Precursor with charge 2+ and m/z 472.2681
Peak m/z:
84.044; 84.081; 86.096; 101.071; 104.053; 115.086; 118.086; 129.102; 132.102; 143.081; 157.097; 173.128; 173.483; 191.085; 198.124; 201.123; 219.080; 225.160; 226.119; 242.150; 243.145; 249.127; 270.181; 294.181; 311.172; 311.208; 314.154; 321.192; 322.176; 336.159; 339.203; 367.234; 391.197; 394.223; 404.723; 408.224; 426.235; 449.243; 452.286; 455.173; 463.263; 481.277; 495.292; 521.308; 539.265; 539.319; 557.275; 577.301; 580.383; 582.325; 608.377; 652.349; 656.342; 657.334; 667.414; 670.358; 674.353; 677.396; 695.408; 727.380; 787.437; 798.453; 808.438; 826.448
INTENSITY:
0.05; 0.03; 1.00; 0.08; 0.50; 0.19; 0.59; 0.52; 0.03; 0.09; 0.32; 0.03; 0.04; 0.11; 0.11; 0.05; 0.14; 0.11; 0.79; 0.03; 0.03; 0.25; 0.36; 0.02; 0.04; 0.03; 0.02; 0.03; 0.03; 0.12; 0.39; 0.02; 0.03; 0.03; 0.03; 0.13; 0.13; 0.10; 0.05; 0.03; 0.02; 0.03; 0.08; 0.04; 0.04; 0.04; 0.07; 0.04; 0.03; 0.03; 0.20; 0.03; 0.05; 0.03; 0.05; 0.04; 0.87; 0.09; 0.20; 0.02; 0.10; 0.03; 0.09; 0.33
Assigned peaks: y1 +V at 118.086; y2 +M at 249.127; y3 +S at 336.159; y4 +L at 449.243; y5 +Q at 577.301; y6 +P at 674.353; y7 +L at 787.437; b2 +GV at 157.097; b3 +L at 270.181; b4 +P at 367.234; b5 +Q at 495.292; b6 +L at 608.377; b7 +S at 695.408; b8 +M at 826.448; y6-H2O at 656.342; y6-NH3 at 657.334; b7-H2O at 677.396; b8-H2O at 808.438; a2 at 129.102; a6 at 580.383; a7 at 667.414; a8 at 798.453; parent-H2O++ at 463.263; int LS-CO at 173.128; int SM-CO at 191.085; int PQ-CO at 198.124; int LS at 201.123; int SM at 219.080; int PQ at 226.119; int QL at 242.150; int LPQ at 339.203; int PQLS at 426.235; int LPQL at 452.286; int PQLSM at 557.275; imm(Q-NH3) at 84.044; imm(L/I) at 86.096; imm(Q) at 101.071; imm(M) at 104.053
Best candidate: GVLPQLSMV (prob. 0.99)
Molecular formula: C42H74N10O12S; Matched intensity: 87%; Backbone bonds with an ion: 7 of 8; Protein: DNA replication licensing factor MCM2 (MCM2, P49736); Organism: Homo sapiens; Measured neutral mass: 942.522 Da

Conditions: The sample analysed here came from Homo sapiens. The sample: run type: fraction series; strain: SK-N-MC expressing HLA-A*02:01; material: cells; health: Ewing sarcoma; treatment: interferon gamma; dose: 100 IU/mL; time: 24 h; extract: HLA class I peptides (bb7.2 immunoprecipitation); fraction: 8. Peptides analyzed as is, no protease digest. Spectra were recorded on Orbitrap Fusion using HCD fragmentation.